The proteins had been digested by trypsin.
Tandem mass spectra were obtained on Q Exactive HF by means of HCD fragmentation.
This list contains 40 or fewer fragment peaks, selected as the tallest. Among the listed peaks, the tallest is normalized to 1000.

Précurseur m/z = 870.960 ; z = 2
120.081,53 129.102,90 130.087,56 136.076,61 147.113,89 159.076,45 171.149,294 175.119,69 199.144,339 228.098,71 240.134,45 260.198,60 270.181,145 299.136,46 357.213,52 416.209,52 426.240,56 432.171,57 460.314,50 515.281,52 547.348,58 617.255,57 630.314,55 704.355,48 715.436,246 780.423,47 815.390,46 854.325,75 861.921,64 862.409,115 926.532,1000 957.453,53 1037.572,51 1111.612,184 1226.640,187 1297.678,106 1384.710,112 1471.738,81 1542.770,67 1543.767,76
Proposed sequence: VVASSADGQPNPASSLLK (confident)
Mods: none; Molecular formula: C74H125N21O27; Backbone bonds with an ion: 12 of 17; Measured neutral mass: 1739.905 Da; Order not shown by the fragments: G8-Q9, P10-N11, P12-A13, S15-L16
Peak labels:
m/z 129.102: y1-18
m/z 130.087: y1-17
m/z 147.113: y1
m/z 159.076: int AS
m/z 171.149: a2
m/z 199.144: b2
m/z 260.198: y2
m/z 270.181: b3
m/z 357.213: b4
m/z 426.240: b5-18
m/z 460.314: y4
m/z 515.281: b6
m/z 547.348: y5
m/z 630.314: b7
m/z 715.436: y7
m/z 815.390: b9
m/z 926.532: y9
m/z 1037.572: y10-17
m/z 1111.612: y11
m/z 1226.640: y12
m/z 1297.678: y13
m/z 1384.710: y14
m/z 1471.738: y15
m/z 1542.770: y16
m/z 1543.767: y16 isotope